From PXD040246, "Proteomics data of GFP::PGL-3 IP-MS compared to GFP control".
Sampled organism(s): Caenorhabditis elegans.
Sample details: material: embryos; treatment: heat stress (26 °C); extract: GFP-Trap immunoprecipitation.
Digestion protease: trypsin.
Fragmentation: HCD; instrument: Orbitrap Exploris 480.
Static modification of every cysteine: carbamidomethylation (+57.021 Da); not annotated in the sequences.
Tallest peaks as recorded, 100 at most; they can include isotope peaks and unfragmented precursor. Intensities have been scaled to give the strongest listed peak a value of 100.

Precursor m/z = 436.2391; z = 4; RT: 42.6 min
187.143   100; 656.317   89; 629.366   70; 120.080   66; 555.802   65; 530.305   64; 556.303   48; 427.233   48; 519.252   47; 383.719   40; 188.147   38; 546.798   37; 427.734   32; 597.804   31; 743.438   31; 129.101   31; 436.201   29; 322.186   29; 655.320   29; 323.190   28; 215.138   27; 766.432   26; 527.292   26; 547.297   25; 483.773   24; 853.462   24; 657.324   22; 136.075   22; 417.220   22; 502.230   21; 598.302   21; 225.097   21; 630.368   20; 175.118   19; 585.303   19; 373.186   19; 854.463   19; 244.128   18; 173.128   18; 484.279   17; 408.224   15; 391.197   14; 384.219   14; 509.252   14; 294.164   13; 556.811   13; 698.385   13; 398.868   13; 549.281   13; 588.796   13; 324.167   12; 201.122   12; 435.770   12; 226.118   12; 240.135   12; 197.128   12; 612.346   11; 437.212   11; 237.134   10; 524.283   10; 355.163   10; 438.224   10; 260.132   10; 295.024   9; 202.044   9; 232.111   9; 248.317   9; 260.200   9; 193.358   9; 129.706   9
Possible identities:
1) DKFQLGSLSHVLNQR [99%]
Chemical formula: C76H124N24O23; Error: +0.1 ppm; Bonds covered: 12 of 14; Protein: AP-3 complex subunit beta (apb-3, O45718); Protein's organism: Caenorhabditis elegans; Order not shown by the fragments: D1-K2, N13-Q14
Assigned peaks:
mz,ion
175.12,y1
417.22,y3
530.31,y4
629.37,y5
766.43,y6
383.72,y6++
853.46,y7
427.23,y7++
483.77,y8++
527.29,y9++
555.80,y10++
612.35,y11++
244.13,b2
391.20,b3
519.25,b4
260.13,b4++
546.80,y10-H2O++
226.12,b2-H2O
373.19,b3-H2O
502.23,b4-NH3
173.13,internal SL-CO
201.12,internal SL
225.10,internal SH
237.13,internal HV
324.17,internal SHV
120.08,imm(F)
384.22,y6++ isotope
427.73,y7++ isotope
484.28,y8++ isotope
547.30,y10-H2O++ isotope
556.30,y10++ isotope
630.37,y5 isotope
854.46,y7 isotope